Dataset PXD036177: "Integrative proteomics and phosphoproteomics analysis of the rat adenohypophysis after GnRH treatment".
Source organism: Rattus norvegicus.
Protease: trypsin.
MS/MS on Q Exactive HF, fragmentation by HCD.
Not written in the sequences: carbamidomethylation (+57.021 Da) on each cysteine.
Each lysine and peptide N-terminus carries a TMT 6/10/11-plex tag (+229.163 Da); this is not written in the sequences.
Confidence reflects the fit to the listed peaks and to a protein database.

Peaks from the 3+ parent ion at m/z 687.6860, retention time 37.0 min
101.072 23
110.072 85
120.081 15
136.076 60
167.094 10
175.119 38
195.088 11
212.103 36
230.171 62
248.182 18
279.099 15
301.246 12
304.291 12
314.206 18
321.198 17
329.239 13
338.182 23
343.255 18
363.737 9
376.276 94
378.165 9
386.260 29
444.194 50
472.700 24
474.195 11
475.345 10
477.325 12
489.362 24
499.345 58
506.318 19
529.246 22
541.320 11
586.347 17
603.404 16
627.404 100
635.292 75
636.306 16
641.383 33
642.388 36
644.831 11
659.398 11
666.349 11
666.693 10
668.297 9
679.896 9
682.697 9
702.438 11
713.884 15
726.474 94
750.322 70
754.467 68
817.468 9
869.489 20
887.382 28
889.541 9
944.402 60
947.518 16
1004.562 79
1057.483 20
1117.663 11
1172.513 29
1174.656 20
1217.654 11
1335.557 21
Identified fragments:
y1 +R	175.119
y6	635.292
y7 +D	750.322
y8 +H	887.382
y8++	444.194
y9 +G	944.402
y9++	472.700
y10 +L	1057.483
y10++	529.246
y11 +D	1172.513
y12++ +Y	668.297
b2 +GV	386.260
b3 +I	499.345
b4 +Q	627.404
b5 +V	726.474
b6 +Y	889.541
b7 +D	1004.562
b9 +LG	1174.656
b11++ +HD	713.884
int. GH-CO	167.094
int. GH	195.088
int. YD	279.099
int. VYD	378.165
immonium Q	101.072
immonium H	110.072
immonium Y	136.076
tag ion	230.171
Peptide: GVIQVYDLGHDGQGMSR (prob. 0.98)
Mods: only the fixed ones
Explained intensity: 61%
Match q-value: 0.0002
Protein: Nuclear pore complex protein Nup155 (Nup155, P37199)
Organism: Rattus norvegicus
Observed mass: 2060.036 Da